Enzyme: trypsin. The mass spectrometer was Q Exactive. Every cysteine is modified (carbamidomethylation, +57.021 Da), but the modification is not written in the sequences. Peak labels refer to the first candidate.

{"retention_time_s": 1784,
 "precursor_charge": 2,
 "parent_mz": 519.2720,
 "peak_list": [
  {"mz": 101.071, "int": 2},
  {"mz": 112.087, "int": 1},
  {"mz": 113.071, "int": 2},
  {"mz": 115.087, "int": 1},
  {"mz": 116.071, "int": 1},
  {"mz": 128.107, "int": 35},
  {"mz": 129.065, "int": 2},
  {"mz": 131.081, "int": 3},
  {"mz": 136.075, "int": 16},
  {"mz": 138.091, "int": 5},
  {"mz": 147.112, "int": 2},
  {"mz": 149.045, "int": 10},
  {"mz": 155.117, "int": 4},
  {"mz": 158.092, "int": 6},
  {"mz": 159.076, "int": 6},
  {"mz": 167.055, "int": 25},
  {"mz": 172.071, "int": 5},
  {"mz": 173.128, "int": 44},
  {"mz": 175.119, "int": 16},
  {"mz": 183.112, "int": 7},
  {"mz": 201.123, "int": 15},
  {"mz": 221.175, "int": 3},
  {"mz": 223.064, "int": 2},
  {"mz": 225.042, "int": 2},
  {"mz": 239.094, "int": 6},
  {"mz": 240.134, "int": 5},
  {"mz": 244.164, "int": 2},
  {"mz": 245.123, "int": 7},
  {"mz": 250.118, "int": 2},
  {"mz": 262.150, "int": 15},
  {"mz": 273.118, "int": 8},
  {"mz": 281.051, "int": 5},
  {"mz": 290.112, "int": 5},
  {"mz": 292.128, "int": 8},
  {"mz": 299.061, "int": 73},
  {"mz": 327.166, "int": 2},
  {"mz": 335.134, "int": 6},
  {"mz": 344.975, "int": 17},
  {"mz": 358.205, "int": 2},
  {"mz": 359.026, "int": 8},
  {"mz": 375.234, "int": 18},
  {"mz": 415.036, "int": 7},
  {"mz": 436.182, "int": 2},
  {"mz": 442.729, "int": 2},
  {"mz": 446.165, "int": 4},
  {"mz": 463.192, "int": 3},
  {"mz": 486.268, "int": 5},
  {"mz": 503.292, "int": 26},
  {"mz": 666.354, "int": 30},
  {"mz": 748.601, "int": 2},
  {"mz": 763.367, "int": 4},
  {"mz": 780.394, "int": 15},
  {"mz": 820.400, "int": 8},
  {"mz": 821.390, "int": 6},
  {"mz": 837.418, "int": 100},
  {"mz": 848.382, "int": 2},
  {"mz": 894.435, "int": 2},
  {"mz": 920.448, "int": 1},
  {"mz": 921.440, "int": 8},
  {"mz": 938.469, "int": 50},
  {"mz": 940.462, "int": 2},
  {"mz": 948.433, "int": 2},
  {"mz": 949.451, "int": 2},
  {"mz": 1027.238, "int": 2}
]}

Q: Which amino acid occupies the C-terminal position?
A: Arginine (R).

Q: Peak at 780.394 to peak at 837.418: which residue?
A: The observed gap, 57.024, agrees with the residue mass of glycine (G), 57.021.

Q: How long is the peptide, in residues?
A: Residues: 9.

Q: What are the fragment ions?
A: y1 175.119, y2 262.150, y3 375.234, y4 503.292, y5 666.354, y6 780.394, y7 837.418, y8 938.469, b2 201.123, y1-NH3 158.092, y2-NH3 245.123, y3-NH3 358.205, y4-NH3 486.268, y6-NH3 763.367, y7-NH3 820.400, y8-H2O 920.448, y8-NH3 921.440, b2-H2O 183.112, b3-H2O 240.134, a2 173.128, TG-CO internal 131.081, TG internal 159.076, GN internal 172.071, TGN internal 273.118, YQ internal 292.128, GNY internal 335.134, TGNY internal 436.182, GNYQ internal 463.192, immonium Q 101.071, immonium R-NH3 112.087, immonium Y 136.075

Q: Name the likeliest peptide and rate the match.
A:
- VTGNYQISR | 99%

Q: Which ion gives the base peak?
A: The peak at m/z 837.418 is y7: the last 7 residues (GNYQISR), charge 1+.

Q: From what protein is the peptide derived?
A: Outer membrane protein assembly factor BamA (HMPREF9195_01345, A0AA87NRY2, Treponema medium), residues 112 to 120.

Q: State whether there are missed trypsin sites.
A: Zero missed sites.